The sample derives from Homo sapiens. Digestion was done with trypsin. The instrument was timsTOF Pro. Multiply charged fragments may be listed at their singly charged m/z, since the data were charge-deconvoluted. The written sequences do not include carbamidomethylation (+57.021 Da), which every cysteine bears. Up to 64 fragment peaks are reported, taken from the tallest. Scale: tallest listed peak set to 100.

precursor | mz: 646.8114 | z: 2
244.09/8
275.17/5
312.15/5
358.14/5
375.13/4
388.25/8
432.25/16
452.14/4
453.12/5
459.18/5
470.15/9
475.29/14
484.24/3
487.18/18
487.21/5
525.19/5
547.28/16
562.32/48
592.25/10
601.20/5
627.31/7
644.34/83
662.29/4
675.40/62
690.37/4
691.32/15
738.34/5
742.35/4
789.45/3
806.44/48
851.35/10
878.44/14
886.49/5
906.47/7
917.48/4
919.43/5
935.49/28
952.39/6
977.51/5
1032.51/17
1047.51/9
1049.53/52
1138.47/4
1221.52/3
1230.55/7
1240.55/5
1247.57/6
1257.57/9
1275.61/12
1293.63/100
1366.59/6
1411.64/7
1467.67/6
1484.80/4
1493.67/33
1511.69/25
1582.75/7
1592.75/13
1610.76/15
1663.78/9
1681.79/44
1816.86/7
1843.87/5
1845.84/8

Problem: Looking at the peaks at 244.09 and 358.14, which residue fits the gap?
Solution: Measured gap 114.05 versus residue mass 114.04: a match to asparagine (N).

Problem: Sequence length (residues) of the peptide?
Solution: Residue count: 11.

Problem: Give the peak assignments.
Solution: 275.17 -> y2 +QK | 388.25 -> y3 +L | 475.29 -> y4 +S | 562.32 -> y5 +S | 675.40 -> y6 +L | 806.44 -> y7 +M | 935.49 -> y8 +E | 1049.53 -> y9 +N | 244.09 -> b2 +DQ | 358.14 -> b3 +N | 487.18 -> b4 +E | 917.48 -> y8-H2O | 1032.51 -> y9-NH3 | 470.15 -> b4-NH3 | 601.20 -> b5-NH3 | 459.18 -> a4 | 375.13 -> int. NEM

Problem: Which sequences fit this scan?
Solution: DQNEMLSSLQK (99%)

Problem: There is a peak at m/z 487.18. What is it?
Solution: The peak at m/z 487.18 is assigned to b4, which represents the first 4 residues (DQNE), charge 1+.

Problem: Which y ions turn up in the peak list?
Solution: y2, y3, y4, y5, y6, y7, y8 and y9.